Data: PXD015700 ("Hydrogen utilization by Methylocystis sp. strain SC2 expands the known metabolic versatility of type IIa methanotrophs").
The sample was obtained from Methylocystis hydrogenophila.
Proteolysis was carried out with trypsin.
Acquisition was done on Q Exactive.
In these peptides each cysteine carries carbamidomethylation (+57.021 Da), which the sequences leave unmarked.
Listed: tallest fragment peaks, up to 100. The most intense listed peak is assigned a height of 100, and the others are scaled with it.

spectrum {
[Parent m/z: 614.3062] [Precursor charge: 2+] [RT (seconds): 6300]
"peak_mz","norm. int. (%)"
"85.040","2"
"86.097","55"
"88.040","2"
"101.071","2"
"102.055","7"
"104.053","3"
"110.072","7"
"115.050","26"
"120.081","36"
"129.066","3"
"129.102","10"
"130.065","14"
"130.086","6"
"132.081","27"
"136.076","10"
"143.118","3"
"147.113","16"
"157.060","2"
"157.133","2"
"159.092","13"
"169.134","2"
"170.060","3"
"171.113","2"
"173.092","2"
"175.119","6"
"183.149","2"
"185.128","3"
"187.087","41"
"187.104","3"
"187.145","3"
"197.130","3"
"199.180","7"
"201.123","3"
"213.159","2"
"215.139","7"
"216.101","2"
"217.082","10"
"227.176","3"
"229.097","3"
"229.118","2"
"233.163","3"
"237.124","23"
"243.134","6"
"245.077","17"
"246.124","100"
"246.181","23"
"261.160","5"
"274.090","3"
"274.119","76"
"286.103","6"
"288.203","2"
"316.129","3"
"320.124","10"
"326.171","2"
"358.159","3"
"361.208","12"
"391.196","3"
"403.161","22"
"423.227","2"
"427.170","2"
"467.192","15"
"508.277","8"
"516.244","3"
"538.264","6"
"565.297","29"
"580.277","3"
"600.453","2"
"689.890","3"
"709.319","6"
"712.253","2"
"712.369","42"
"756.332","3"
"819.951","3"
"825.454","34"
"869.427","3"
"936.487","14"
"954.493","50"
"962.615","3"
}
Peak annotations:
- y1, 147.11
- y2, 246.18
- y3, 361.21
- y4, 508.28
- y5, 565.30
- y6, 712.37
- y7, 825.45
- y8, 954.49
- b2, 274.12
- b3, 403.16
- b4, 516.24
- y1-18, 129.10
- y1-17, 130.09
- y8-18, 936.49
- a2, 246.12
- int EL-28, 215.14
- int LF-28, 233.16
- int EL, 243.13
- int LF, 261.16
- int WE, 316.13
- int GFD, 320.12
- int FGFD, 467.19
- immonium L/I, 86.10
- immonium D, 88.04
- immonium E, 102.06
- immonium F, 120.08
- immonium W, 159.09
Top candidate: SWELFGFDVK (almost certain)
PTMs: none | Mass error: +0.5 ppm | Bond coverage: 8 of 9 | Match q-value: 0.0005 | Neutral mass: 1226.598 Da